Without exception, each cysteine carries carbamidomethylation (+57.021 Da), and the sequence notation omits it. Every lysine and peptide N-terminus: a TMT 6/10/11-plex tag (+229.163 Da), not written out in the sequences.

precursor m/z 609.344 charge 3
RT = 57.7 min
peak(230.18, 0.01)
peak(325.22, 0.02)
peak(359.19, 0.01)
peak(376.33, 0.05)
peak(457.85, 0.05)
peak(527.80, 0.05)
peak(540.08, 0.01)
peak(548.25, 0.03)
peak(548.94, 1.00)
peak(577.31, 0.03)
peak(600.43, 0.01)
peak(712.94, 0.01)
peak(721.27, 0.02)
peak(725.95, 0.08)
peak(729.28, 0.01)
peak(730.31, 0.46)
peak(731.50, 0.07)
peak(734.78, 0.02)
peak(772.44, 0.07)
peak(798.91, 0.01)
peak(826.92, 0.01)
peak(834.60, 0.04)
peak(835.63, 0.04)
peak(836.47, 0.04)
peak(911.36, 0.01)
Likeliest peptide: EQQDPARPALDK
Estimated confidence: good, 90%
Formula: C73[13C]8H134N20[15N]2O25 | Explained intensity: 78% | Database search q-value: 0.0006 | Protein's organism: Paratrimastix pyriformis | Precursor neutral mass: 1825.010 Da
Assignments: y1 = 376.33; b7++ = 527.80; y8++ = 548.94; b4 = 730.31; b4 isotope = 731.50; y5 = 772.44

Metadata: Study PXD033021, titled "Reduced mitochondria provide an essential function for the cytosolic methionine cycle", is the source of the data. Sample species: Paratrimastix pyriformis. Sample conditions: material: cells; tmt channels: differential centrifugation subcellular fractions (LOPIT). The peptides result from digestion with trypsin. How were the spectra acquired? On Orbitrap Fusion, using CID. Fragment tolerance: 0.5 m/z.